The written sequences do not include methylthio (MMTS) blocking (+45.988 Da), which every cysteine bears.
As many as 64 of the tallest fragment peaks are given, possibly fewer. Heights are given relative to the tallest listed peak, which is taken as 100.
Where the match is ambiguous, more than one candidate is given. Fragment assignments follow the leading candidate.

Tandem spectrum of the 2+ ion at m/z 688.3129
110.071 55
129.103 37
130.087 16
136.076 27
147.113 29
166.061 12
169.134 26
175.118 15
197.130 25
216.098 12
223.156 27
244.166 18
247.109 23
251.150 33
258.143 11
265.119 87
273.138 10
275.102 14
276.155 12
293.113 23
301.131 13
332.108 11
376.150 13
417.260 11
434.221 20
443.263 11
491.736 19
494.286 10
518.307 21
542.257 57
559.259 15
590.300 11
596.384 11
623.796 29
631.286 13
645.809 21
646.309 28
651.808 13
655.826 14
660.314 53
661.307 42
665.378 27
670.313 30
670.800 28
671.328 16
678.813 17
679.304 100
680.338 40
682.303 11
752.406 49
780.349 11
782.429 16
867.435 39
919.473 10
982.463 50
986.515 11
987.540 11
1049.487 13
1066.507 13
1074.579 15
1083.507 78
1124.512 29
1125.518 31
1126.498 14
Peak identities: 147.11 y1 | 417.26 y3 | 518.31 y4 | 665.38 y5 | 752.41 y6 | 867.44 y7 | 434.22 y7(2+) | 982.46 y8 | 491.74 y8(2+) | 1083.51 y9 | 542.26 y9(2+) | 623.80 y10(2+) | 293.11 b2 | 129.10 y1-H2O | 130.09 y1-NH3 | 275.10 b2-H2O | 376.15 b3-H2O | 265.12 a2 | 679.30 precursor-H2O(2+) | 216.10 int. TN | 332.11 int. TDD | 136.08 immonium Y
Peptide: EYTDDSFTNRK
Conf.: firm
Could also be: none found
Mods: none | Theoretical neutral mass: 1374.6052 Da | Error: +4.4 ppm | Intensity explained: 48% | Bonds covered: 9 of 10 | Organism: Rattus norvegicus | Observed mass: 1374.611 Da | Order not fixed by the main ion series: N9-R10

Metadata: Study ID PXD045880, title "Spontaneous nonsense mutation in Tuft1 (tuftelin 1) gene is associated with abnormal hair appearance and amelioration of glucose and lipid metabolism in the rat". Sample from Rattus norvegicus. Recorded for this sample: strain: BXH6 recombinant inbred; material: liver; genotype: wild type. Digestion protease: trypsin. Fragmentation: HCD; instrument: Orbitrap Exploris 480.